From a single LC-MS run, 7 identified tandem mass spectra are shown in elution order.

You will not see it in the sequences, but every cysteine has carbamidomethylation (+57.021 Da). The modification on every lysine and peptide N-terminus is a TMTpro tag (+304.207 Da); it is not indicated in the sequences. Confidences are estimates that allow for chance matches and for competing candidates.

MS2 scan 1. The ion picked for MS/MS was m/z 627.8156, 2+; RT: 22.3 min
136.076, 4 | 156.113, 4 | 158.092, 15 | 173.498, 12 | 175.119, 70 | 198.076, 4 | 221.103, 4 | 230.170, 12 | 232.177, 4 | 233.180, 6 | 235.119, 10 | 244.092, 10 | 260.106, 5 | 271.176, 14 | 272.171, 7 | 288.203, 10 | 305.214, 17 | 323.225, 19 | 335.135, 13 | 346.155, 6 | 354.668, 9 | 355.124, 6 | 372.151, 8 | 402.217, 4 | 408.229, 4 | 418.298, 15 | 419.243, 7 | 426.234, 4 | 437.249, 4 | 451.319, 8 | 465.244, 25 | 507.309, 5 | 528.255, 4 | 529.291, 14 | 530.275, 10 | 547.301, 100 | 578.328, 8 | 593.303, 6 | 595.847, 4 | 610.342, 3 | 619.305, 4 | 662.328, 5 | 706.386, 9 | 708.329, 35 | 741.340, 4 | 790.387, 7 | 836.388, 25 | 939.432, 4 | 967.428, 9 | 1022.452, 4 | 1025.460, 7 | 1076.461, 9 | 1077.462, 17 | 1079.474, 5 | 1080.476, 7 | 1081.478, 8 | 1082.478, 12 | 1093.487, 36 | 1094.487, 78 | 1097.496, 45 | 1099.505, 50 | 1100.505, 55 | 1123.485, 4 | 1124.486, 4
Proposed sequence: CQDQMLR
Match confidence: 99%
What each peak is:
547.301	y4
175.119	y1
708.329	b3
465.244	b1
836.388	b4
305.214	tag ion
158.092	y1-NH3
271.176	y2-NH3
529.291	y4-H2O
288.203	y2
530.275	y4-NH3
967.428	b5
372.151	internal QDQ
790.387	y6
419.243	y3
593.303	b2
662.328	y5
619.305	precursor-NH3++
939.432	a5
402.217	y3-NH3
437.249	a1

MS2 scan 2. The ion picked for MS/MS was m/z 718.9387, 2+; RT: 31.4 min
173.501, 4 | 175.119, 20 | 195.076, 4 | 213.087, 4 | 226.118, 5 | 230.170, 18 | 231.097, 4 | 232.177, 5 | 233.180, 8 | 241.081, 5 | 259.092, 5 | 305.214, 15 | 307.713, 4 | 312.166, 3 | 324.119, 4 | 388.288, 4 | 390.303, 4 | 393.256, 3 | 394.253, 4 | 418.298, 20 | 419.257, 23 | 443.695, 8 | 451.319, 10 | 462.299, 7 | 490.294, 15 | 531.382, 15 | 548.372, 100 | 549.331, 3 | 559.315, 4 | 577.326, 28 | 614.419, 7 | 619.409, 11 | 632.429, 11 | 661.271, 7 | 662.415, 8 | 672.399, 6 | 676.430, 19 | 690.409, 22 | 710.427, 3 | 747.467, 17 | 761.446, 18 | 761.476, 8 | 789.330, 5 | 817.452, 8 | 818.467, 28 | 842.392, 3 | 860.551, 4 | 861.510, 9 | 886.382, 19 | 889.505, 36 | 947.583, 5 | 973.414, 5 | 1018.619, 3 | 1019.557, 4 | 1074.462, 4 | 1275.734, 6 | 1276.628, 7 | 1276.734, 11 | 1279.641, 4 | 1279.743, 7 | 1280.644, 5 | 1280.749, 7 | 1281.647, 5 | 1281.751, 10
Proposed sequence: NASLAGAPK
Match confidence: 99%
What each peak is:
548.372	y2
889.505	b7
818.467	b6
577.326	b3
419.257	b1
690.409	b4
676.430	y4
761.446	b5
747.467	y5
490.294	b2
305.214	tag ion
619.409	y3
451.319	y1
861.510	a7
662.415	a4
462.299	a2
672.399	b4-H2O
226.118	internal GAP
947.583	y7
860.551	y6
559.315	b3-H2O
549.331	a3
710.427	precursor-NH3++
1018.619	y8

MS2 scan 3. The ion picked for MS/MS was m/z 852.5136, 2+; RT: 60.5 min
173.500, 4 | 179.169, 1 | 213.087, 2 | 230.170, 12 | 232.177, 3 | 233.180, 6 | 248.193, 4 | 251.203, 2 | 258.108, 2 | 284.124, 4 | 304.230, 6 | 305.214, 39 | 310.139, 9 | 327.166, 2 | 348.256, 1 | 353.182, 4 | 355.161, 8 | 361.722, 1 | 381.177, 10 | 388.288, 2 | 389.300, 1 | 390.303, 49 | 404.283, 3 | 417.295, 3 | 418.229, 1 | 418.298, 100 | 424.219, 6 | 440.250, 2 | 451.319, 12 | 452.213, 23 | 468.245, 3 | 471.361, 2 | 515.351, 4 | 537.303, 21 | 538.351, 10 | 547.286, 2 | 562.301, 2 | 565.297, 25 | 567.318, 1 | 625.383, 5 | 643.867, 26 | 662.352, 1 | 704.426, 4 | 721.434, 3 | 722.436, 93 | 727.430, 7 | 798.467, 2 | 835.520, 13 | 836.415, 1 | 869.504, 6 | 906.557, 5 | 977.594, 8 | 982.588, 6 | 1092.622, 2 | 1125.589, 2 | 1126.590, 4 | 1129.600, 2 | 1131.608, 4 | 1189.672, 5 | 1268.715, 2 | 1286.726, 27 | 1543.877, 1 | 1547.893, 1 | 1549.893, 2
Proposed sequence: LPPDAALPSSK
Match confidence: 99%
What each peak is:
418.298	b1
722.436	y4
390.303	a1
305.214	tag ion
1286.726	y10
643.867	y10++
565.297	internal PPDAAL
452.213	internal PPDAA
835.520	y5
451.319	y1
381.177	internal PPDA
538.351	y2
310.139	internal PPD
977.594	y7
355.161	internal PDAA
727.430	b4
869.504	b6
982.588	b7
1189.672	y9
906.557	y6
625.383	y3
515.351	b2
284.124	internal PDA
704.426	y4-H2O
468.245	internal PDAAL
1092.622	y8
798.467	b5
1268.715	y10-H2O
213.087	internal PD
258.108	internal DAA

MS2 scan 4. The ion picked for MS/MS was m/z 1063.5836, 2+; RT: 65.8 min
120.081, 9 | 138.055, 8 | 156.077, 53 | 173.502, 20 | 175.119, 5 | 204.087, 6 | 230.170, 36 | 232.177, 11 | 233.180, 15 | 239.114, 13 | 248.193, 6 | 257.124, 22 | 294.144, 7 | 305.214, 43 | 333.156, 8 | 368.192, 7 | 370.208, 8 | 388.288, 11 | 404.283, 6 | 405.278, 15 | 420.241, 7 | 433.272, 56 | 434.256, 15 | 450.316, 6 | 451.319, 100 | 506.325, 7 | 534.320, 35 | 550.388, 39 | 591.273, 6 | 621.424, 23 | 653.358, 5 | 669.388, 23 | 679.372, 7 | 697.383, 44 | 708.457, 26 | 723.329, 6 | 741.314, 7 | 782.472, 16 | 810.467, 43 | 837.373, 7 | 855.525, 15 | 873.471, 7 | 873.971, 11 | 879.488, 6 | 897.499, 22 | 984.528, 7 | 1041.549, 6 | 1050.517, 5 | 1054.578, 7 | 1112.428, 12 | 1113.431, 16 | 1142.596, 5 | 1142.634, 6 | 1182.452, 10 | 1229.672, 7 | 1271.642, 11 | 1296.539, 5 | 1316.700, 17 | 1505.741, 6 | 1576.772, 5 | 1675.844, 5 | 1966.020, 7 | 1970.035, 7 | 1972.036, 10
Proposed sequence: QTYLSSGTEFSAVK
Match confidence: 99%
What each peak is:
451.319	y1
433.272	b1
697.383	b3
810.467	b4
305.214	tag ion
550.388	y2
534.320	b2
708.457	y4
669.388	a3
621.424	y3
897.499	b5
1316.700	y10
782.472	a4
405.278	a1
855.525	y5
1271.642	b9
120.081	imm. F
679.372	b3-H2O
984.528	b6
1054.578	precursor-H2O++
1229.672	y9
506.325	a2
1505.741	b11
879.488	b5-H2O
1142.634	y8
1041.549	b7
1675.844	b13
1576.772	b12
1142.596	b8

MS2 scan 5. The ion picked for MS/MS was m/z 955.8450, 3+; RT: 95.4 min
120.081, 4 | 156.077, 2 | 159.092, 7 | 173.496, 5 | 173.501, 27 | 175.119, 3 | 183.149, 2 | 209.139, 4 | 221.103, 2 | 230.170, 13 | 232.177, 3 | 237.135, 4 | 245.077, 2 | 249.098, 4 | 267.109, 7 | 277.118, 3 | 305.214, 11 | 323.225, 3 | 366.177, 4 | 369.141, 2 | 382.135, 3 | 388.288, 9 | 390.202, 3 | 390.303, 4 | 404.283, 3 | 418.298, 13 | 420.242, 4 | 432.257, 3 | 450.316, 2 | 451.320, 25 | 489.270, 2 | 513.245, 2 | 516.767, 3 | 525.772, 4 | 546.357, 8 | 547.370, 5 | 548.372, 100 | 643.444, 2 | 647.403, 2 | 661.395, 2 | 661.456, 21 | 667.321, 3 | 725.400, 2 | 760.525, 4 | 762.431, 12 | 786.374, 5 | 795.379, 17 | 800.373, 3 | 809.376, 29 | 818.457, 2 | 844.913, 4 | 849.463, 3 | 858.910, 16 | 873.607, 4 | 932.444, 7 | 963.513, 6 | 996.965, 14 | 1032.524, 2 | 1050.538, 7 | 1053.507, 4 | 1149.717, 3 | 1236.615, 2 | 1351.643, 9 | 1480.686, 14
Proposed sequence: LQTDSNSWDEHVFELVLPK
Match confidence: 99%
What each peak is:
548.372	y2
809.376	b11++
451.320	y1
661.456	y3
858.910	b12++
1480.686	b10
996.965	b14++
418.298	b1
762.431	b4
305.214	tag ion
1351.643	b9
546.357	b2
932.444	b13++
159.092	imm. W
1050.538	b7
267.109	internal EH
963.513	b6
873.607	y5
390.303	a1
1053.507	b15++
209.139	internal HV-CO
120.081	imm. F
249.098	internal EH-H2O
237.135	internal HV
760.525	y4
366.177	internal EHV
1149.717	y7
277.118	internal FE
390.202	internal FEL
800.373	b11-H2O++
849.463	b5
382.135	internal DEH
647.403	b3
1032.524	b7-H2O
489.270	internal VFEL
513.245	internal EHVF
245.077	internal DE
1236.615	b8
643.444	y3-H2O

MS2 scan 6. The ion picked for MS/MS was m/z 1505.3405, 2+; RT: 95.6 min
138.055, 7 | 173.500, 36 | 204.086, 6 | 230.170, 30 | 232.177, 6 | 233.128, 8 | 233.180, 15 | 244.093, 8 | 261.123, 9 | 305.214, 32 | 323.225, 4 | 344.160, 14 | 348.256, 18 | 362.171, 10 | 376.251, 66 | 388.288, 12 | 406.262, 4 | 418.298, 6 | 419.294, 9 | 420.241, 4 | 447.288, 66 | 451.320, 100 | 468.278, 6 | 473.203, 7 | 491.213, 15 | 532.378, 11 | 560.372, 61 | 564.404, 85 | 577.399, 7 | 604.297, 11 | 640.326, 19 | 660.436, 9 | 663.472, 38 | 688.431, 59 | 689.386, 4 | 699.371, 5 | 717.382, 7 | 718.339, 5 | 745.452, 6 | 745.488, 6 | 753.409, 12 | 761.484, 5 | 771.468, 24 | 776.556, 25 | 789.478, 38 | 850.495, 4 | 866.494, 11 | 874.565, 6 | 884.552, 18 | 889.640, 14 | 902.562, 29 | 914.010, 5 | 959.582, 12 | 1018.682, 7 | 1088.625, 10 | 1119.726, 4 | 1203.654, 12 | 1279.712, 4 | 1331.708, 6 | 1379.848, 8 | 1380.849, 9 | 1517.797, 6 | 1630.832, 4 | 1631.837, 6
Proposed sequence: AALQTIGEDQGQNPYTELLVLK
Match confidence: 99%
What each peak is:
451.320	y1
564.404	y2
376.251	b1
447.288	b2
560.372	b3
688.431	b4
789.478	b5
663.472	y3
305.214	tag ion
902.562	b6
776.556	y4
771.468	b5-H2O
884.552	b6-H2O
348.256	a1
491.213	internal PYTE
889.640	y5
344.160	internal PYT-H2O
1203.654	b9
959.582	b7
532.378	a3
604.297	internal PYTEL
362.171	internal PYT
1088.625	b8
1380.849	y9 iso1
660.436	a4
261.123	internal PY
419.294	a2
244.093	internal DQ
233.128	internal PY-CO
1379.848	y9
1018.682	y6
717.382	internal PYTELL
1331.708	b10
874.565	a6
1631.837	b13 iso1
761.484	a5
1119.726	y7
1630.832	b13

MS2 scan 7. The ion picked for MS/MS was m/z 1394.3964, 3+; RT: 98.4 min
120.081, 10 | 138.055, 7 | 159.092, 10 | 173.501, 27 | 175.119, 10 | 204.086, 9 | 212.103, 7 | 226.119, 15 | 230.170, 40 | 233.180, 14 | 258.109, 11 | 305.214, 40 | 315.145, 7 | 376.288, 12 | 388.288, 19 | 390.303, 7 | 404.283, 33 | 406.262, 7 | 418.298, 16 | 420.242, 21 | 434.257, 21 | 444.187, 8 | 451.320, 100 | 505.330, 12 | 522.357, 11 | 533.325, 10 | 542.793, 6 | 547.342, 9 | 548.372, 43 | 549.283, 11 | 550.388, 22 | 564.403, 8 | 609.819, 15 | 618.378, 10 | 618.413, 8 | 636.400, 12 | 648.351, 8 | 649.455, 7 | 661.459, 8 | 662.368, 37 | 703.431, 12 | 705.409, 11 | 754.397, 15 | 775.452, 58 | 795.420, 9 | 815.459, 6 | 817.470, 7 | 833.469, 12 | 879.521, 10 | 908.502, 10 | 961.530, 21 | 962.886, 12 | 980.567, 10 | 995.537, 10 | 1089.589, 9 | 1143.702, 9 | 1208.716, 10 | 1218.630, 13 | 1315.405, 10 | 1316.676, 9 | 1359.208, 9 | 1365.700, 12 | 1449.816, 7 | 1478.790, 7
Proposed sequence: VEEIWQEFLAPGAPSAINLDSHSYEITSQNVK
Match confidence: 90%
What each peak is:
451.320	y1
775.452	b4
305.214	tag ion
662.368	b3
404.283	b1
550.388	y2
961.530	b5
226.119	internal APG
1218.630	b7
376.288	a1
505.330	a2
1365.700	b8
258.109	internal QE
879.521	y5
980.567	y6
159.092	imm. W
120.081	imm. F
533.325	b2
1316.676	y22++
1089.589	b6
444.187	internal WQE
315.145	internal WQ
1478.790	b9

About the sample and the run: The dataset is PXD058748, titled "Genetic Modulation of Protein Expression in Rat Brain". The biological source of the sample is Rattus norvegicus. The sample: material: whole brain. Proteins were cut into peptides with trypsin. MS instrument: Orbitrap Fusion | fragmentation: HCD.